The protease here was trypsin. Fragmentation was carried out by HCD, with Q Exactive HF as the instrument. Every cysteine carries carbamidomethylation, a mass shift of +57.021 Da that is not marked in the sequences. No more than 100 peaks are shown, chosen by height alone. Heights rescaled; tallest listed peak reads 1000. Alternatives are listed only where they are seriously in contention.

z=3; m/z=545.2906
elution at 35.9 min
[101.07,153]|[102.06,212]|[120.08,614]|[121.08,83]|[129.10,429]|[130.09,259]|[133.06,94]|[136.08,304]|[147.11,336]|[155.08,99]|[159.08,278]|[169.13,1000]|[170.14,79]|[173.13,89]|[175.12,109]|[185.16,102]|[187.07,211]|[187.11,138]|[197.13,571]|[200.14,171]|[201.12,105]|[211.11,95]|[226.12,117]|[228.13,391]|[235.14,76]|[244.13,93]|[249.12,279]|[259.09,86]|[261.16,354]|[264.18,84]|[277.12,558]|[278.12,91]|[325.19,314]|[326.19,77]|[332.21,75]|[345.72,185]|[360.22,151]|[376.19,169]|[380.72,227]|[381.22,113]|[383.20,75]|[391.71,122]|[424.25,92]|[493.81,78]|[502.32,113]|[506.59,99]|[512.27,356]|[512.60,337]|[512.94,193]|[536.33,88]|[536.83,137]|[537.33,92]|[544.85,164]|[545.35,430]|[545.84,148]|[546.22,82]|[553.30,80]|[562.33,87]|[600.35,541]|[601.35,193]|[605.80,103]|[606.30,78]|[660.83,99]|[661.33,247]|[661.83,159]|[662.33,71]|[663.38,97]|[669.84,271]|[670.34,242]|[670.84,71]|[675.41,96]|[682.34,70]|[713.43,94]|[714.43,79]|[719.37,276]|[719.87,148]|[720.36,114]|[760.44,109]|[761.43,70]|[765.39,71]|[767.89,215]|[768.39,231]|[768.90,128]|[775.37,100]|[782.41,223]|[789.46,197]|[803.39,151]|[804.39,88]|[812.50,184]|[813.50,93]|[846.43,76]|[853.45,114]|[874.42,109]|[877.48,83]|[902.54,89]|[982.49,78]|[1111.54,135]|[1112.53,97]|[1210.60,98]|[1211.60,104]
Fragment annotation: nothing assigned
Putative peptide: not identified